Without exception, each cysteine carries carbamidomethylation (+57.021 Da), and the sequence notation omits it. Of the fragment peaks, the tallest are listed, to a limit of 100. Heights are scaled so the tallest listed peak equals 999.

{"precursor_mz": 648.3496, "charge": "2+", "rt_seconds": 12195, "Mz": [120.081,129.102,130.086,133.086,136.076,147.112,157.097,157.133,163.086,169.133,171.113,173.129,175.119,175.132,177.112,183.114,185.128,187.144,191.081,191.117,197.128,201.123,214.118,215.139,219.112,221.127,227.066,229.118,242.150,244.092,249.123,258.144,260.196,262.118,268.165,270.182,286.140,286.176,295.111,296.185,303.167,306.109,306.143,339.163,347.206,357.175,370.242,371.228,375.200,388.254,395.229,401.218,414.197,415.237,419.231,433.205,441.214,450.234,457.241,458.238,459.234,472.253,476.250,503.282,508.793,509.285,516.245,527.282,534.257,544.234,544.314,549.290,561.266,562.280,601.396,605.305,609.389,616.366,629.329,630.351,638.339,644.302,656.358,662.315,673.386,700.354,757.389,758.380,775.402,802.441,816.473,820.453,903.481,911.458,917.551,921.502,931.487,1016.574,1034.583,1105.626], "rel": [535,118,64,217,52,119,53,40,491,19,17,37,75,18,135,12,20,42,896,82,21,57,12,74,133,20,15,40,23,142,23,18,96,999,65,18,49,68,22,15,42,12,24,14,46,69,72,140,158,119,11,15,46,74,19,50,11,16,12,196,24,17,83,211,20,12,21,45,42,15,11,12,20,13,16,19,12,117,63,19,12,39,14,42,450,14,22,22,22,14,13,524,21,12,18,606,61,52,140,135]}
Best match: (+43.01)-FALTFGLDQLK
Certainty: moderate
Competing matches: (+43.01)-FALTFGLDQIK [very weak]
Annotation for the leading candidate:
* 147.112 = y1 +K
* 260.196 = y2 +L
* 388.254 = y3 +Q
* 503.282 = y4 +D
* 616.366 = y5 +L
* 673.386 = y6 +G
* 820.453 = y7 +F
* 921.502 = y8 +T
* 1034.583 = y9 +L
* 1105.626 = y10 +A
* 191.081 = b1 +(+43.01)-F
* 262.118 = b2 +A
* 375.200 = b3 +L
* 476.250 = b4 +T
* 129.102 = y1-H2O
* 130.086 = y1-NH3
* 370.242 = y3-H2O
* 371.228 = y3-NH3
* 656.358 = y6-NH3
* 802.441 = y7-H2O
* 1016.574 = y9-H2O
* 508.793 = y9-H2O++
* 509.285 = y9-NH3++
* 544.314 = y10-H2O++
* 458.238 = b4-H2O
* 605.305 = b5-H2O
* 163.086 = a1
* 347.206 = a3
* 157.133 = int. AL-CO
* 171.113 = int. GL
* 185.128 = int. AL
* 187.144 = int. LT-CO
* 197.128 = int. LT-H2O
* 201.123 = int. LD-CO
* 215.139 = int. LT
* 221.127 = int. TF-CO
* 229.118 = int. LD
* 242.150 = int. QL
* 244.092 = int. DQ
* 249.123 = int. TF
* 268.165 = int. ALT-H2O
* 286.140 = int. GLD
* 286.176 = int. ALT
* 306.143 = int. TFG
* 357.175 = int. LDQ
* 414.197 = int. GLDQ
* 419.231 = int. LTFG
* 433.205 = int. FGLD
* 120.081 = Imm-F

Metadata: The sample was obtained from Homo sapiens. Digestion protease: trypsin. Note that fragmentation was by HCD.